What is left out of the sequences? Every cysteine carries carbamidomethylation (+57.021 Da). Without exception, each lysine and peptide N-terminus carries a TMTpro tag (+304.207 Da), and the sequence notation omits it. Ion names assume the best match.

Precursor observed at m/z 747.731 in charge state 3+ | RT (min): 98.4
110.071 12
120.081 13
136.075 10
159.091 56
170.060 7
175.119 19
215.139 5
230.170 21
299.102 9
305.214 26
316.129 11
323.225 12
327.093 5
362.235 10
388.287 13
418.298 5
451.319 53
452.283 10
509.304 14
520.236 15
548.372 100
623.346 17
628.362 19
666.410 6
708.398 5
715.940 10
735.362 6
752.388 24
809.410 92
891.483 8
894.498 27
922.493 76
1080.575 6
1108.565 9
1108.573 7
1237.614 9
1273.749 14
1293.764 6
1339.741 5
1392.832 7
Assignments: 120.081 = F immonium | 159.091 = W immonium | 305.214 = tag ion | 316.129 = int WE | 362.235 = b1 | 451.319 = y1 | 509.304 = b2 | 548.372 = y2 | 623.346 = b3 | 735.362 = b4-NH3 | 752.388 = b4 | 809.410 = b5 | 891.483 = y5 | 894.498 = a6 | 922.493 = b6 | 1080.575 = a7 | 1108.573 = b7 | 1237.614 = b8
Suggested sequence: GFNEGLWEIDNNPK
Assignment confidence: 0.99
Other possibilities: none found
Formula: C89[13C]14H155N21[15N]4O30; Calculated monoisotopic mass: 2240.1723 Da; Intensity explained: 71%; Bond coverage: 11 of 13; Residues the ladder does not order: D10-N12

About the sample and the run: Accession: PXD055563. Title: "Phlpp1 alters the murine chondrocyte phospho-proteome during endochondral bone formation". The sample was prepared from Mus musculus. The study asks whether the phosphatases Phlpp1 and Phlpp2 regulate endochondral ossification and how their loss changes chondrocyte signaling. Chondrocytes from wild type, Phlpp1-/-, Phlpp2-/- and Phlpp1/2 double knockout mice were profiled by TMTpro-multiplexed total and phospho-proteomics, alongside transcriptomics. Recorded for this sample: material: chondrocytes; extract: total protein (unenriched); fraction: 03. Protease used: trypsin. What were the spectra measured on? Orbitrap Fusion Lumos.